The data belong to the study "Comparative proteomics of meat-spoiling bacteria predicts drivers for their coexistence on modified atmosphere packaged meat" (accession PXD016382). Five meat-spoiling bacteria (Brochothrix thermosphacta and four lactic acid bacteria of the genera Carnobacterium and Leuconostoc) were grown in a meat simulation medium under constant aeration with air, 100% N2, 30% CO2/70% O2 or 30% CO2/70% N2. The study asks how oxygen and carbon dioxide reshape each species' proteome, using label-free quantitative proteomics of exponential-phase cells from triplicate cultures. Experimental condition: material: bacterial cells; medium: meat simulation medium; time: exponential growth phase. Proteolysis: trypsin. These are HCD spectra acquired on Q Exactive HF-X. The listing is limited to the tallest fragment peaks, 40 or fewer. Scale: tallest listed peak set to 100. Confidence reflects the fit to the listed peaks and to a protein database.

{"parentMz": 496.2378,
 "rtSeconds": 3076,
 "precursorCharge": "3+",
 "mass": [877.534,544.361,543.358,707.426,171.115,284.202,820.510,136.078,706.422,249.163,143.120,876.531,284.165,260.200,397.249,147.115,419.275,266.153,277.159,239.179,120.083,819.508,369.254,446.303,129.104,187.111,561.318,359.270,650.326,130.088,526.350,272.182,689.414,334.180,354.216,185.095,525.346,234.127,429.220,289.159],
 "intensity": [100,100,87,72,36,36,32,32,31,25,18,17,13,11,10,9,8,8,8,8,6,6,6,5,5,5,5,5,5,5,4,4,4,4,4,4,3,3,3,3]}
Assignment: NFDVDFVDEMKK (confidence 55%)
Interpreted peaks:
120.083  imm(F)
130.088  y(1)-NH3+
147.115  y(1)+
234.127  a(2)+
650.326  y(5)+